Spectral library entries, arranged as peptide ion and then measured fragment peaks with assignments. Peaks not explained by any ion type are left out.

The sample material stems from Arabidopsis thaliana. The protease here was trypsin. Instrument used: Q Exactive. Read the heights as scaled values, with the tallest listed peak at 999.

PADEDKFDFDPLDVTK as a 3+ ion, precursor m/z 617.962
347.225 [179][y_3] 425.242 [116][int PLDV] 441.198 [121][int DPLD] 459.693 [213][b_8 2+] 528.188 [166][b_5] 575.345 [65][y_5] 590.747 [170][b_10 2+] 639.276 [82][b_11 2+] 662.847 [55][y_11 2+] 672.395 [999][y_6]
753.322 [242][b_13 2+] 787.429 [253][y_7] 803.363 [65][b_7] 842.392 [266][y_14 2+] 869.412 [98][y_15-NH3 2+] 877.912 [598][y_15 2+] 918.388 [105][b_8] 934.499 [302][y_8] 1049.521 [512][y_9] 1065.457 [466][b_9]
1180.488 [301][b_10] 1196.589 [408][y_10]
P(correct): 99%

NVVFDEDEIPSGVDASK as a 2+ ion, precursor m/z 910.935
420.215 [75][y_4] 456.210 [61][int PSGVD] 576.301 [64][y_6] 663.332 [34][y_7] 742.377 [65][y_8-H2O] 760.388 [999][y_8] 873.470 [132][y_9] 1002.514 [77][y_10] 1117.540 [148][y_11] 1246.588 [147][y_12]
1361.613 [352][y_13] 1508.687 [665][y_14] 1607.753 [252][y_15]
P(correct): 99%